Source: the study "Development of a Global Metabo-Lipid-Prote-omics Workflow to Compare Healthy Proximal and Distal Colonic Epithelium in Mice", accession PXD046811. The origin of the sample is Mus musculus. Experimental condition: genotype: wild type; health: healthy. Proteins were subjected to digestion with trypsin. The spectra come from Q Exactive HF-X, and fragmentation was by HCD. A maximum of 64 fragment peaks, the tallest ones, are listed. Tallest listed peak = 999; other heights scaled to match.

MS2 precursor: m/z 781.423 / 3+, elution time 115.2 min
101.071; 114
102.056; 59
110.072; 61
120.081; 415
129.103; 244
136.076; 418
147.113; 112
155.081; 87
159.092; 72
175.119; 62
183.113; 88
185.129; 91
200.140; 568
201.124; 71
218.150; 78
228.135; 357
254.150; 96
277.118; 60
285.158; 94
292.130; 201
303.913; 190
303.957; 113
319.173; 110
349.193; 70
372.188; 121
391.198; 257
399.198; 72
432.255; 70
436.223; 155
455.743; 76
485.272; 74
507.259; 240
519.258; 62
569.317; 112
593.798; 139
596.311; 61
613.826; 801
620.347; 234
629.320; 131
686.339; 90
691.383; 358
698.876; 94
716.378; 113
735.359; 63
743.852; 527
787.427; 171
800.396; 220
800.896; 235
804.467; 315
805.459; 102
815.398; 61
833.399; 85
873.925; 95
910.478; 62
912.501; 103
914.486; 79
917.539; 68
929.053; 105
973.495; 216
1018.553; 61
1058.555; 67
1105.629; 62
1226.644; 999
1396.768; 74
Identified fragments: 101.071 is imm Q, 110.072 is imm H, 120.081 is imm F, 136.076 is imm Y, 155.081 is internal PG, 159.092 is imm W, 175.119 is y1, 183.113 is internal LS-H2O, 200.140 is a2, 201.124 is internal LS, 228.135 is b2, 254.150 is internal PGV, 285.158 is y5 2+, 292.130 is internal YQ, 319.173 is y3, 372.188 is internal SNLG, 391.198 is b3, 432.255 is y4, 519.258 is b4, 569.317 is y5, 613.826 is y11 2+, 698.876 is y13 2+, 716.378 is y6, 787.427 is y7, 815.398 is b7-H2O, 833.399 is b7, 912.501 is y17 2+, 973.495 is y8, 1226.644 is y11, 1396.768 is y13
Best hit: NLYQLSNLGIPGVWAFHIGSR [secure, 99%]
Modifications: none
Theoretical neutral mass: 2341.2331 Da
Matched intensity: 57%
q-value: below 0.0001
Order taken from the database: N1-L2, L5-N7, G9-I10, P11-V13, G19-S20